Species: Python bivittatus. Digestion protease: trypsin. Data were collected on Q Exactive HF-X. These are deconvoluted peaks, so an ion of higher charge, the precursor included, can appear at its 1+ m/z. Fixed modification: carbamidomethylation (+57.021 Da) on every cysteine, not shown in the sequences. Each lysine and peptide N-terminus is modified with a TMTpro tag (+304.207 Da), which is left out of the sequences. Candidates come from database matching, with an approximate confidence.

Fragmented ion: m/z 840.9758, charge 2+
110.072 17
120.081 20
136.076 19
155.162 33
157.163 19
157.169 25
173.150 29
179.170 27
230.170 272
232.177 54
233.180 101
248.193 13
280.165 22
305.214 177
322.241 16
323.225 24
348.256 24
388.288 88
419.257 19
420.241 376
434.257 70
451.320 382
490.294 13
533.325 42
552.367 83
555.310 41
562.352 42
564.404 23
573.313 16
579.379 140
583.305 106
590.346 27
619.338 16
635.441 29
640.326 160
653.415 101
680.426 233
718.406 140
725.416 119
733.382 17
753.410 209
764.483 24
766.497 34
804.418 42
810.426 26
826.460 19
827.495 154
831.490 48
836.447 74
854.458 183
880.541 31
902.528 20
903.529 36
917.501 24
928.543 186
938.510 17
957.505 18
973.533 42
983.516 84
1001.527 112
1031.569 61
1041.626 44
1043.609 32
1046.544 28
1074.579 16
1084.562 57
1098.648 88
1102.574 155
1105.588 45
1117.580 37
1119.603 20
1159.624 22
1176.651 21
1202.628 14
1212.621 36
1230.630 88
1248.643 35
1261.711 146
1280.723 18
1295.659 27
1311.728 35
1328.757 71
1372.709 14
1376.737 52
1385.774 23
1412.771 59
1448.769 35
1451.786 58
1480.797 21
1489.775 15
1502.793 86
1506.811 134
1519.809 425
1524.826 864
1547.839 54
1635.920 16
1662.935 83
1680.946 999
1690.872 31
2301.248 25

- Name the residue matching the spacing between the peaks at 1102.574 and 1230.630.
  Gap: 128.056 | Match: glutamine (Q) | Residue mass: 128.059

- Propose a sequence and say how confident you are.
  1) DYGLTFTQK | confident

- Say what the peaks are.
  1680.946 prec, 451.320 y1, 420.241 b1, 680.426 y3, 753.410 b4, 928.543 y5, 854.458 b5, 305.214 cleaved tag, 640.326 b3, 1102.574 b7, 827.495 y4, 1261.711 y8, 579.379 y2, 725.416 a4, 1001.527 b6, 583.305 b2, 1230.630 b8, 1098.648 y7, 983.516 b6-H2O, 836.447 b5-H2O, 1084.562 b7-H2O, 1041.626 y6, 973.533 a6, 562.352 y2-NH3, 555.310 a2, 1212.621 b8-H2O, 120.081 immonium F, 136.076 immonium Y, 826.460 a5, 1074.579 a7

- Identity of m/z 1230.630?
  The ion b8 accounts for m/z 1230.630: the first 8 residues (DYGLTFTQ), charge 1+.